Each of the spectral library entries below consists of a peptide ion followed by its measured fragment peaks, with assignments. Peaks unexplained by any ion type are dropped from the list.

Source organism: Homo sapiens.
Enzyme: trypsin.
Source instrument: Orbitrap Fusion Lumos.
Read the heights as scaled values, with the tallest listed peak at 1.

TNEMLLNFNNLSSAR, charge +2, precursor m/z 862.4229
175.119	0.10 y1
199.071	0.08 b2-17
216.097	0.29 b2
217.136	0.05 int(ML-28)
226.083	0.05 int(NE-18)
244.093	0.10 int(NE)
245.132	0.04 int(ML)
261.090	0.05 int(EM)
327.128	0.05 b3-18
328.114	0.11 b3-17
333.188	0.07 y3
345.140	0.62 b3
375.134	0.07 int(NEM)
420.220	0.17 y4
459.158	0.06 b4-17
476.179	0.17 b4
533.304	0.04 y5
571.254	0.06 b5-18
589.266	0.14 b5
647.347	0.12 y6
761.389	0.30 y7
908.458	0.40 y8
1005.478	0.08 y9-17
1022.500	1.00 y9
1118.564	0.10 y10-17
1135.584	0.87 y10
1231.634	0.07 y11-17
1248.669	0.43 y11
1379.703	0.22 y12
1508.753	0.10 y13
Certainty: almost certain

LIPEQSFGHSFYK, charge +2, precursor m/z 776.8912
130.085	0.16 y1-17
136.075	0.48 immonium Y
147.112	0.30 y1
195.087	0.15 int(GH)
199.107	0.39 int(PE-28)
199.179	0.80 a2
227.102	0.48 int(PE)
355.159	0.28 int(PEQ)
542.249	0.27 y9-17(2+)
544.272	0.31 y4
663.811	1.00 y11(2+)
738.359	0.23 y6
972.460	0.74 y8
1083.471	0.35 y9-17
1100.503	0.39 y9
1229.555	0.35 y10
1326.605	0.88 y11
Certainty: almost certain

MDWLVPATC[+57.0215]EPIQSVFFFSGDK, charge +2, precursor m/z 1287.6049
159.091	0.52 immonium W
213.160	0.08 int(LV)
247.075	0.08 b2
272.176	0.14 int(WL-28)
300.171	0.14 int(WL)
302.115	0.19 int(DW)
339.204	0.07 int(PIQ)
406.194	0.13 y4
415.198	0.22 int(DWL)
433.154	1.00 b3
514.268	0.15 int(DWLV)
518.242	0.20 a4
546.237	0.43 b4
553.262	0.09 y5
559.218	0.19 int(PATC[+57.0215]E)
700.332	0.15 y6
847.396	0.19 y7
946.457	0.07 y8
956.946	0.08 y17-17(2+)
965.467	0.07 y17(2+)
1033.496	0.15 y9
1161.550	0.12 y10
1371.691	0.53 y12
1500.725	0.09 y13
1660.755	0.12 y14
1929.902	0.63 y17
Certainty: almost certain

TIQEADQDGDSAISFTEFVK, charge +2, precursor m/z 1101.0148
187.144	0.90 a2
215.139	0.33 b2
230.113	0.19 int(QE-28)
244.093	0.09 int(DQ)
246.181	0.20 y2
258.108	0.57 int(QE)
329.145	0.36 int(QEA)
343.198	0.47 b3
393.251	0.34 y3
444.173	0.25 int(QEAD)
472.240	0.30 b4
522.296	0.17 y4
623.338	0.44 y5
658.311	0.12 b6
770.410	0.30 y6
857.440	1.00 y7
901.379	0.11 b8
970.529	0.44 y8
985.440	0.17 y18-17(2+)
1041.561	0.31 y9
1128.590	0.51 y10
1300.632	0.68 y12
1344.604	0.14 b13
1415.672	0.43 y13
1526.703	0.32 y14-17
1543.733	0.23 y14
1658.751	0.37 y15
1659.760	0.43 y15 isotope
1729.794	0.25 y16
1858.863	0.23 y17
Certainty: almost certain

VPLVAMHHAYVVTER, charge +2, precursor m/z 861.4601
175.119	0.46 y1
183.149	0.19 int(PL-28)
197.129	0.33 b2
211.146	0.19 int(PL)
310.214	0.42 b3
504.275	0.15 y4
706.864	0.30 y12(2+)
766.413	0.33 y6
811.935	0.47 y14(2+)
837.455	0.43 y7
974.512	1.00 y8
1111.575	0.91 y9
1242.626	0.45 y10
1313.663	0.51 y11
1412.722	0.29 y12
1525.812	0.25 y13
Certainty: almost certain